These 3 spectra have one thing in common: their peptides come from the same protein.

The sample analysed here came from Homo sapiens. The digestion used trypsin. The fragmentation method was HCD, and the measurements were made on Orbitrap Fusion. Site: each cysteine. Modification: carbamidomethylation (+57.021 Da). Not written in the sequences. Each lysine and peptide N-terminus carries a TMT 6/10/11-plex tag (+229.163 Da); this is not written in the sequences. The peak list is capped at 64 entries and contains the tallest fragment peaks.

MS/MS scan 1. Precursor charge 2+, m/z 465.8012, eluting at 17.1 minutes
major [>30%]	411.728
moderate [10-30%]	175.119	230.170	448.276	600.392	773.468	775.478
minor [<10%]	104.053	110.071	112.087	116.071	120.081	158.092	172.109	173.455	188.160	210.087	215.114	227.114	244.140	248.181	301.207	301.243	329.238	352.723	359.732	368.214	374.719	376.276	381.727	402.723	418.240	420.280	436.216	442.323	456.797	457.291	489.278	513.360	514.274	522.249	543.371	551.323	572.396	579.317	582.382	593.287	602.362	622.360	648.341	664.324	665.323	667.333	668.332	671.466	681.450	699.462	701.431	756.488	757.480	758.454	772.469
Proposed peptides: {"VIASVGR": "almost certain, 99%"}
Fragment ions:
112.09: Imm-R-17
158.09: y1-17
175.12: y1
215.11: y2-17
230.17: cleaved tag
301.24: a1
329.24: b1
418.24: y4
442.32: b2
456.80: precursor-18^2
457.29: precursor-17^2
489.28: y5
513.36: b3
572.40: a4
582.38: b4-18
600.39: b4
602.36: y6
671.47: a5
681.45: b5-18
699.46: b5
756.49: b6

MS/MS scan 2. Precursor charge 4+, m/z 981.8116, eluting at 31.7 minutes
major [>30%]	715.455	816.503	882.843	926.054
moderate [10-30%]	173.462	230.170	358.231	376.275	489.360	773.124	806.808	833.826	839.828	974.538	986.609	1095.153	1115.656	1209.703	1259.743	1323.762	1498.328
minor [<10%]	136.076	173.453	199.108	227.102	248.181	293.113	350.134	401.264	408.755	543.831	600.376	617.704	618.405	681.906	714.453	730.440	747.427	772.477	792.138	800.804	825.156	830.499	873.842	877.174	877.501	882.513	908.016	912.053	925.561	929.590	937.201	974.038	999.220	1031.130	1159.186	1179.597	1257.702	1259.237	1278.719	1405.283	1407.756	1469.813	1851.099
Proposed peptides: {"VKDVGELYMKPLQQTVEYEGITPELK": "almost certain, 99%"}
Fragment ions:
136.08: Imm-Y
199.11: int TP
227.10: int PE
230.17: cleaved tag
293.11: int EY
350.13: int YEG
358.23: y4^2
376.28: y1
401.26: b3^2
408.76: y5^2
489.36: y2
543.83: b6^2
600.38: b7^2
617.70: b10^3
618.41: y3
681.91: b8^2
715.46: y4
730.44: b13^3
747.43: b9^2
773.12: b14^3
806.81: b15^3
816.50: y5
839.83: b16^3
882.84: b17^3
926.05: b10^2
929.59: y6
937.20: b18^3
986.61: y7
999.22: b20^3
1031.13: b12^2
1095.15: b13^2
1115.66: y8
1159.19: b14^2
1209.70: b15^2
1259.24: b16^2
1259.74: b16^2+i
1278.72: y9
1323.76: b17^2
1405.28: b18^2
1407.76: y10
1469.81: b19^2
1498.33: b20^2
1851.10: b10

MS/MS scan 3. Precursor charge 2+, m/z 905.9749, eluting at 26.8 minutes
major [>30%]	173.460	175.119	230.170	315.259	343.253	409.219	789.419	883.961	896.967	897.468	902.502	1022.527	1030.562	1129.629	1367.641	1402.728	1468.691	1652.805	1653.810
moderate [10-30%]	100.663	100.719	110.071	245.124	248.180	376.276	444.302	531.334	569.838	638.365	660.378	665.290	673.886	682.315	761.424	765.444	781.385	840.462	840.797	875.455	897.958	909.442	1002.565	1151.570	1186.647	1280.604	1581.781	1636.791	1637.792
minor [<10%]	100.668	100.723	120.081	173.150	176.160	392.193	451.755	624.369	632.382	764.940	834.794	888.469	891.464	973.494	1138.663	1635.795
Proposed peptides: {"LTSEELQVGTDFSR": "almost certain, 99%"}
Fragment ions:
120.08: Imm-F
175.12: y1
230.17: cleaved tag
245.12: y2-17
315.26: a1
343.25: b1
392.19: y3-17
409.22: y3
444.30: b2
531.33: b3
632.38: a4
660.38: b4
665.29: y6-17
682.32: y6
761.42: a5
781.39: y7
789.42: b5
896.97: precursor-18^2
897.47: precursor-18^2+i
902.50: b6
909.44: y8
1002.57: a7
1022.53: y9
1030.56: b7
1129.63: b8
1151.57: y10
1186.65: b9
1280.60: y11
1367.64: y12
1402.73: b11
1468.69: y13

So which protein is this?
Spermatogenesis-associated protein 31H1 (SPATA31H1, Q68DN1).